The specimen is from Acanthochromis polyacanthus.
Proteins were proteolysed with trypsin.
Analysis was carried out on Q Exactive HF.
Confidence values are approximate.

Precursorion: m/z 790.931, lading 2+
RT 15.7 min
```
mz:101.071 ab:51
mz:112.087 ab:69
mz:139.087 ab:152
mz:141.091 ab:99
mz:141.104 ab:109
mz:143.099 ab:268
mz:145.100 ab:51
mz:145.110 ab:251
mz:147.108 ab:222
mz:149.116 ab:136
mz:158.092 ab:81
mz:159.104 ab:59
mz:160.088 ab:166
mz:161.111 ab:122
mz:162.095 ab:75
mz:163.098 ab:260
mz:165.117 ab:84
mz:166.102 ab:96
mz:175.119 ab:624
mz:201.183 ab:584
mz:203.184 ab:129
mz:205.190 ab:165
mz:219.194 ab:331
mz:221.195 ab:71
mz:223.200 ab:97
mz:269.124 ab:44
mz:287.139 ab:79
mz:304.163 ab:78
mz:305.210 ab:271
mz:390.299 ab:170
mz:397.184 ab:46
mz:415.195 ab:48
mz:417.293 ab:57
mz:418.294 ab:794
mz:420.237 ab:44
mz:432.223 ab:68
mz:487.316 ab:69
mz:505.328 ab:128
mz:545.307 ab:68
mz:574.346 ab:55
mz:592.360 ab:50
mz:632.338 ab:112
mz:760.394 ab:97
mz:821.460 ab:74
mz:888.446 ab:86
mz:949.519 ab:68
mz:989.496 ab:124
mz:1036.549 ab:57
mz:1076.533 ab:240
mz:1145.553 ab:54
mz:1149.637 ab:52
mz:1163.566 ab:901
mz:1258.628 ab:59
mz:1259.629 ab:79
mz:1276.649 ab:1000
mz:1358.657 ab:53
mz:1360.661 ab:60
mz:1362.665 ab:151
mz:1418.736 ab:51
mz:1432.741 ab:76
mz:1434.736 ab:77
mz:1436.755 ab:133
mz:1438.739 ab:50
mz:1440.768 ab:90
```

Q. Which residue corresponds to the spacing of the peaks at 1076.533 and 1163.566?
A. The peaks are 87.033 apart, matching serine (S) with residue mass 87.032.

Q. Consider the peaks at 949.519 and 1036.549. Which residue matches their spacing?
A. Taking the difference yields 87.030, in agreement with serine (S), residue mass 87.032.

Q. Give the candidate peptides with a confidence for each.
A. (itraq8)-LSSTQQSLQER
Probability correct: 0.99

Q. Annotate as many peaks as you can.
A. y1 = 175.119, y2 = 304.163, y3 = 432.223, y4 = 545.307, y5 = 632.338, y6 = 760.394, y7 = 888.446, y8 = 989.496, y9 = 1076.533, y10 = 1163.566, b1 = 418.294, b2 = 505.328, b3 = 592.360, b5 = 821.460, b6 = 949.519, b7 = 1036.549, b8 = 1149.637, y1-NH3 = 158.092, y2-NH3 = 287.139, y3-NH3 = 415.195, y10-H2O = 1145.553, b2-H2O = 487.316, b3-H2O = 574.346, a1 = 390.299, imm Q = 101.071, imm R-NH3 = 112.087, tag ion = 305.210

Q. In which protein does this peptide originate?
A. ELKS/RAB6-interacting/CAST family member 2 (A0A3Q1EG41), residues 853 to 863 (shared; other genes: 4).